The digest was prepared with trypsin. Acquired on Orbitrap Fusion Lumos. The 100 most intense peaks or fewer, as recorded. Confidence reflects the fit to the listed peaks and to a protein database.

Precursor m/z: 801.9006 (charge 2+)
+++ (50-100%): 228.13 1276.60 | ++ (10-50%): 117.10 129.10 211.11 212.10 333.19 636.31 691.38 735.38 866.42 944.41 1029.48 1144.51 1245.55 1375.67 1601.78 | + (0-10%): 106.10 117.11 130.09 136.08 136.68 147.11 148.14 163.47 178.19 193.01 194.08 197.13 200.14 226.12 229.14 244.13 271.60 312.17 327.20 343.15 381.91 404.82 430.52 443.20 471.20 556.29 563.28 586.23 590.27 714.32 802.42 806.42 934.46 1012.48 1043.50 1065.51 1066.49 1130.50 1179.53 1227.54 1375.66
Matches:
1. VQVPNMQDKTEWK 99%
Chemical formula: C70H111N19O22S
Mass error: -0.3 ppm
Share of listed intensity explained: 59%
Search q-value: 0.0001
Precursor neutral mass: 1601.787 Da
Stretches of unproven order: V1-Q2, T10-E11
Fragment ions: [(129.10, "y1-H2O"), (130.09, "y1-NH3"), (147.11, "y1"), (197.13, "internal VP"), (200.14, "a2"), (211.11, "b2-NH3"), (212.10, "internal PN"), (228.13, "b2"), (229.14, "b2 isotope"), (244.13, "internal DK"), (327.20, "b3"), (333.19, "y2"), (343.15, "internal PNM"), (471.20, "internal PNMQ"), (563.28, "y4"), (586.23, "internal PNMQD"), (590.27, "y9^2+"), (691.38, "y5"), (714.32, "internal PNMQDK"), (806.42, "y6"), (934.46, "y7"), (1065.51, "y8"), (1179.53, "y9"), (1276.60, "y10"), (1375.66, "y11")]